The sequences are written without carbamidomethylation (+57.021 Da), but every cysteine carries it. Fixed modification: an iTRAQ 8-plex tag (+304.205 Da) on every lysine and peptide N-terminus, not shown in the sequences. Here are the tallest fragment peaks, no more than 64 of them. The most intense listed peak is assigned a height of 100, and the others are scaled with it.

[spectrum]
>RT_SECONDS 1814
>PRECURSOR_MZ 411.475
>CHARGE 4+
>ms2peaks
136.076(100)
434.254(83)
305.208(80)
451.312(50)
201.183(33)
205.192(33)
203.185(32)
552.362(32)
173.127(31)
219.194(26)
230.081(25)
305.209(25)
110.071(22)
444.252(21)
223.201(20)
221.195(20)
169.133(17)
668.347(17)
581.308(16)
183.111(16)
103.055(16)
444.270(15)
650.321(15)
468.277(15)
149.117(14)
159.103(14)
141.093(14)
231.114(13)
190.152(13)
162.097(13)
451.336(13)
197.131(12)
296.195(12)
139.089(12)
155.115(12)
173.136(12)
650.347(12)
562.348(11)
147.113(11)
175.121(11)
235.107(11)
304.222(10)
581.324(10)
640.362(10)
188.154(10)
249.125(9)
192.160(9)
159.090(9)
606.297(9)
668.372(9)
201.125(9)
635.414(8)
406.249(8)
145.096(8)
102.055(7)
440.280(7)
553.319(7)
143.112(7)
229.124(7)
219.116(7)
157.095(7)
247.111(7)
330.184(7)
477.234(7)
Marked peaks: 451.312 -> y(1) +K, 552.362 -> y(2) +T, 434.254 -> b(1) +E, 581.324 -> b(2) +F, 668.347 -> b(3) +S, 650.347 -> b(3)-H2O, 553.319 -> a(2), 640.362 -> a(3), 102.055 -> imm E, 136.076 -> imm Y, 305.209 -> whole tag
Interpretation: EFSIYM(ox)TK
Confidence: 0.99
PTMs: oxidation on M6; Intensity explained: 30%; Backbone bonds with an ion: 5 of 7; Neutral mass: 1641.871 Da; Order not fixed by the main ion series: I4-M6

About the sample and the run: Sample: Felis catus. Sample conditions: time: 7 days post-infection. Proteolysis was carried out with trypsin. Acquired on TripleTOF 5600.